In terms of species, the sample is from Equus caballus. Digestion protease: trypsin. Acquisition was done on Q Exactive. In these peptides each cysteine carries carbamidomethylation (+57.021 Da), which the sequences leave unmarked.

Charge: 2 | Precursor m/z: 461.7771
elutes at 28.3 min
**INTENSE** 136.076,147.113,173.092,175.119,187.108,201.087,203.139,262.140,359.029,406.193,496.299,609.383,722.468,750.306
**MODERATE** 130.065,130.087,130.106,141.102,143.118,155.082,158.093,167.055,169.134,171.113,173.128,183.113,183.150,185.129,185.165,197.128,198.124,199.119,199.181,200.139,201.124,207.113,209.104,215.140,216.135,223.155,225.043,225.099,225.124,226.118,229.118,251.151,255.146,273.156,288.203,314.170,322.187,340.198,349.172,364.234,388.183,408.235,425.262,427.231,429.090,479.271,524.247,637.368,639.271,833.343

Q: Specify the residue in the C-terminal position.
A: R = arginine.

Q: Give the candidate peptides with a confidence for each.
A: AELLAHLR
Assignment confidence: 0.99

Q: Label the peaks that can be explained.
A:
158.09,y1-NH3
173.09,a2
175.12,y1
201.09,b2
288.20,y2
314.17,b3
322.19,LAH internal
408.24,y3-NH3
425.26,y3
479.27,y4-NH3
496.30,y4
609.38,y5
722.47,y6